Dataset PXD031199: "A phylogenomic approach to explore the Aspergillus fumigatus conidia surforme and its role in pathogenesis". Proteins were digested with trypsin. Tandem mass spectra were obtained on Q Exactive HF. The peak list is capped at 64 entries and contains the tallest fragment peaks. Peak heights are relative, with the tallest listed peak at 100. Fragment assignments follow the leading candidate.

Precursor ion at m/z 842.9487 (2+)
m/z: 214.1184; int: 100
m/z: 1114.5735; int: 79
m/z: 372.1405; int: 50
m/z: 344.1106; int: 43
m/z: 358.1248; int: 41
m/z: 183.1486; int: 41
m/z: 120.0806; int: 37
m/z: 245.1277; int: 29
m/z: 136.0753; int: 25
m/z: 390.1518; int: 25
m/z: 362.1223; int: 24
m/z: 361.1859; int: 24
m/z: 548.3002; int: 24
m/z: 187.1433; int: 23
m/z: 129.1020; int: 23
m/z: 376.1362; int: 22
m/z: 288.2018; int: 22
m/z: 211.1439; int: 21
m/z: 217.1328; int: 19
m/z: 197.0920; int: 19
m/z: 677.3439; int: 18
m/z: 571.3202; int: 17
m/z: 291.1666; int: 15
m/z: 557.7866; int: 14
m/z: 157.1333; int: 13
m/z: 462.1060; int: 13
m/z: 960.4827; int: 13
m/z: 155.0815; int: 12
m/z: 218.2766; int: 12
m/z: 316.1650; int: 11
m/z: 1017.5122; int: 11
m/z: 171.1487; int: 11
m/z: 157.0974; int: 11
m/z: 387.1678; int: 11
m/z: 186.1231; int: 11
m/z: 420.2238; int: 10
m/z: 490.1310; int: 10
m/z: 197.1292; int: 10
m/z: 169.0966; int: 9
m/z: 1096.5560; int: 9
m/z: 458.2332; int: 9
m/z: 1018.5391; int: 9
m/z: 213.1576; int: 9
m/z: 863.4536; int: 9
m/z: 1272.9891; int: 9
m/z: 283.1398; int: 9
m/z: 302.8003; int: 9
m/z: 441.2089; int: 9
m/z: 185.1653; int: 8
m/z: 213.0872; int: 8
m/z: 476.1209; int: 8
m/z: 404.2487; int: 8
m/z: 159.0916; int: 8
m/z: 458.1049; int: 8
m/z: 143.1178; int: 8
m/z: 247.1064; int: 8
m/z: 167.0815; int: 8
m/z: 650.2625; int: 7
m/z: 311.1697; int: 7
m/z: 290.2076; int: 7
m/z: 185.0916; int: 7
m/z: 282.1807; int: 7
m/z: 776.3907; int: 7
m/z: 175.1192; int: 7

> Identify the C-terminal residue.
Lysine, written K.

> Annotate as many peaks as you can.
y3+ +SGK at 291.1666, y4+ +L at 404.2487, y6+ +GS at 548.3002, y7+ +E at 677.3439, y9+ +SV at 863.4536, y10+ +P at 960.4827, y11+ +G at 1017.5122, y12+ +P at 1114.5735, y12++ at 557.7866, b2+ +VN at 214.1184, b3+ +F at 361.1859, b4+ +P at 458.2332, b5+ +L at 571.3202, y1-H2O+ at 129.1020, y12-H2O+ at 1096.5560, b2-NH3+ at 197.0920, b4-NH3+ at 441.2089, a2+ at 186.1231, Imm-F at 120.0806

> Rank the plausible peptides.
VNFPLPGPSVEGSLSGK (very strong, 99%)

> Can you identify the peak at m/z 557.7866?
The peak at m/z 557.7866 belongs to y12++, i.e. the last 12 residues (PGPSVEGSLSGK), charge 2+.

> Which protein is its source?
DNA-directed RNA polymerase II subunit RPB1 (ALT_0386, A0AAN4PEI0, Aspergillus lentulus), residues 204 to 220; the same sequence is also encoded elsewhere (other genes: 4).

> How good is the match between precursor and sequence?
Expected m/z 842.9489; deviation -0.2 ppm.